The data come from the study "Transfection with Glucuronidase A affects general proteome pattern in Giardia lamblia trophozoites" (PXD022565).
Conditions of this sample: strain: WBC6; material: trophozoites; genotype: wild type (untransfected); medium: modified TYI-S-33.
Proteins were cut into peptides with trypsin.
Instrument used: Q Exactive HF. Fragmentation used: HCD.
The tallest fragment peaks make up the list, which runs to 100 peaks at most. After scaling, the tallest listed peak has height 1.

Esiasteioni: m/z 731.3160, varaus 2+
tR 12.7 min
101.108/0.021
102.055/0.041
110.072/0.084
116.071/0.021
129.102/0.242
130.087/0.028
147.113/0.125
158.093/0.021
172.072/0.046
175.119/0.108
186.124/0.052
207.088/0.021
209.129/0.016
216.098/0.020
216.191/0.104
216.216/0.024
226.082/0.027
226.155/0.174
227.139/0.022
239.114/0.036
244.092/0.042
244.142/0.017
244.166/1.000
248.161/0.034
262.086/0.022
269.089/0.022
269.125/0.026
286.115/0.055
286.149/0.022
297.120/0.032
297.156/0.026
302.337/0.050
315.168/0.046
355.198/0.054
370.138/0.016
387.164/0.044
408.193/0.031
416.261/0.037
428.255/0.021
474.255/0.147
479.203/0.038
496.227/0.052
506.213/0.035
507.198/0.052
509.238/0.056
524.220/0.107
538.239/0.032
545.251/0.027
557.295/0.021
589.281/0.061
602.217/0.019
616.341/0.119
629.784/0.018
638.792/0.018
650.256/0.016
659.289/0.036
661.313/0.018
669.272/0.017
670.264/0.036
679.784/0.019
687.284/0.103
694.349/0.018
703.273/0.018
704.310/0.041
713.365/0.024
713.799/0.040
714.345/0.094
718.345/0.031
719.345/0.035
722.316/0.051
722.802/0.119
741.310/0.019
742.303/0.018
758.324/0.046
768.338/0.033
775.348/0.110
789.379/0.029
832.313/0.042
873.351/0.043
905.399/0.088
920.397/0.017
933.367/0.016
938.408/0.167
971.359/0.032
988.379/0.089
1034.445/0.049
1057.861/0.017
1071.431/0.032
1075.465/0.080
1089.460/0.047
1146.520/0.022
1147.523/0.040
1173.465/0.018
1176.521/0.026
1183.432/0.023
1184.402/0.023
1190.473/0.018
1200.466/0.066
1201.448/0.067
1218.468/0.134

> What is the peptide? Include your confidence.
{"NGNTHYADDTEPK": "99%"}

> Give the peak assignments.
147.11,y1
244.17,y2
474.26,y4
589.28,y5
704.31,y6
775.35,y7
938.41,y8
1075.47,y9
538.24,y9^2
1176.52,y10
172.07,b2
286.12,b3
387.16,b4
524.22,b5
687.28,b6
758.32,b7
873.35,b8
988.38,b9
1218.47,b11
129.10,y1-H2O
130.09,y1-NH3
226.16,y2-H2O
227.14,y2-NH3
355.20,y3-H2O
920.40,y8-H2O
269.09,b3-NH3
370.14,b4-NH3
506.21,b5-H2O
507.20,b5-NH3
669.27,b6-H2O
670.26,b6-NH3
971.36,b9-NH3
1200.47,b11-H2O
1201.45,b11-NH3
496.23,a5
659.29,a6
1190.47,a11
722.32,p-H2O^2
722.80,p-NH3^2
216.10,internal-NT
239.11,internal-TH
101.11,Imm-K
102.06,Imm-E
110.07,Imm-H

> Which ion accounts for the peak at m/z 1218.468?
m/z 1218.468 = b11; the first 11 residues (NGNTHYADDTE), charge 1+.